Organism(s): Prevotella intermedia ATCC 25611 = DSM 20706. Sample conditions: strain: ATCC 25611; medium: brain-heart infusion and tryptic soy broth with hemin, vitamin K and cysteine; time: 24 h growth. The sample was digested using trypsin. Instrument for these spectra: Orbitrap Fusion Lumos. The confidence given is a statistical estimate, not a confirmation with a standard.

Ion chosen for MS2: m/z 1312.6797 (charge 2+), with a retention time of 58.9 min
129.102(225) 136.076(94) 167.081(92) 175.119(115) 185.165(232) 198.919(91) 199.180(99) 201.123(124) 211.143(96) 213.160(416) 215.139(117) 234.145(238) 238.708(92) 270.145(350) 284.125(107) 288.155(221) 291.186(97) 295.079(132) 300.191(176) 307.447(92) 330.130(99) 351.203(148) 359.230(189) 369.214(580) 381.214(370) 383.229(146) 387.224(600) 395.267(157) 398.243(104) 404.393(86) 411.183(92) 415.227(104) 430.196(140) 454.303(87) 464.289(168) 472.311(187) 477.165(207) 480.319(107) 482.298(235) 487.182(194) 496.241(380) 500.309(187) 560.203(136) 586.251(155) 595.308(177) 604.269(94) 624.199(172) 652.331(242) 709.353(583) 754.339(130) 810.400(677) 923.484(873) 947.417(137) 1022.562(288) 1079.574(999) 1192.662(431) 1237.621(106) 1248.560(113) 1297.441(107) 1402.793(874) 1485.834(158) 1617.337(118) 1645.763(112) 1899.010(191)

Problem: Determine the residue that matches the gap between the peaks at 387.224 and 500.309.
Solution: They sit 113.085 apart, and that matches leucine or isoleucine (L/I) (residue mass 113.084).

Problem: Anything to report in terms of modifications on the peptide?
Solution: Yes, it has oxidation on M10 and oxidation on M11.

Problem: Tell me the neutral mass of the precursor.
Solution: By the relation M = (m/z − 1.00728) × 2, M is 2623.345 Da.

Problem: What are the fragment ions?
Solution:
- y2, 234.145
- y3, 381.214
- y4, 496.241
- y5, 595.308
- y6, 652.331
- y7, 709.353
- y8, 810.400
- y9, 923.484
- y10, 1022.562
- y11, 1079.574
- y12, 1192.662
- y14, 1402.793
- b2, 213.160
- b3, 300.191
- b4, 387.224
- b5, 500.309
- y1-H2O, 129.102
- y15-CH4SO, 1485.834
- b4-H2O, 369.214
- b5-H2O, 482.298
- a2, 185.165
- a4, 359.230
- a5, 472.311
- internal-SL, 201.123
- internal-PI, 211.143
- internal-LT, 215.139
- internal-SSL-H2O, 270.145
- internal-SSL, 288.155
- internal-M[+15.9949]M[+15.9949], 295.079
- internal-VDD, 330.130
- internal-DDVM[+15.9949], 477.165
- internal-PIIGV, 480.319

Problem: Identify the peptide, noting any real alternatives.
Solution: IVSSLVDDVM[+15.9949]M[+15.9949]PIIGVLTGGVDFSK, probability 0.99

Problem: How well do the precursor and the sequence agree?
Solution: From the calculated m/z, 1312.6817, an error of -1.5 ppm follows.

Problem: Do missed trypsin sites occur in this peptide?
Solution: No site was missed.

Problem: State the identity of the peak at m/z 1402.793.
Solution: Ion: y14. m/z: 1402.793. Corresponds to the last 14 residues (PIIGVLTGGVDFSK), charge 1+.